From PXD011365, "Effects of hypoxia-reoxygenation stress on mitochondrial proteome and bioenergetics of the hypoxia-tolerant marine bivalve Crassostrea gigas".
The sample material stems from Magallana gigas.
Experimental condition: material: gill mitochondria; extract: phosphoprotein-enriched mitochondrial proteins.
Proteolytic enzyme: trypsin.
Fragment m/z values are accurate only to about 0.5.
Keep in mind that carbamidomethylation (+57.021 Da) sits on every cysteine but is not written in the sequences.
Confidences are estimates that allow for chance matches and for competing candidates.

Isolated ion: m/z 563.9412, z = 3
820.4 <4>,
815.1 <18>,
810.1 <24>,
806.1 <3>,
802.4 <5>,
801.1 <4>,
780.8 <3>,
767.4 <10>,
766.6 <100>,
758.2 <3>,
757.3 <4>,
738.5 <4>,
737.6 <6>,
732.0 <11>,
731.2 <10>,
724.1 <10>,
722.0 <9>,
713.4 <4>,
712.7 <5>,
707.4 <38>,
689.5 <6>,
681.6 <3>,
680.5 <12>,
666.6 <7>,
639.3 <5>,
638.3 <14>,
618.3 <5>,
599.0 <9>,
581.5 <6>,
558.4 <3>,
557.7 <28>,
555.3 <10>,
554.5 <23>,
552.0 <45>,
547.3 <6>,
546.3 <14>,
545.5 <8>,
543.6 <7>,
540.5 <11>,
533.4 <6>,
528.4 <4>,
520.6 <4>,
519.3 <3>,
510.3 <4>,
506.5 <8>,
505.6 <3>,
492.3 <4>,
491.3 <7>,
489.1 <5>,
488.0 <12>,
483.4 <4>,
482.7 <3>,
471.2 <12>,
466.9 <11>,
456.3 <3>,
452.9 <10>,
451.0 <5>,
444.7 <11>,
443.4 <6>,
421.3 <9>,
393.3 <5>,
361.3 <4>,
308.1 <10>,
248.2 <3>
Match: ASGDYATIISHNPDTK (prob. 0.99)
PTMs: none; Chemical formula: C72H112N20O27; Bond coverage: 6 of 15
Assigned peaks: 766.6 = y14++, 810.1 = y15++, 638.3 = a7+, 680.5 = y12++, 540.5 = y15+++, 722.0 = b14++, 599.0 = y11++, 248.2 = y2+, 456.3 = y8++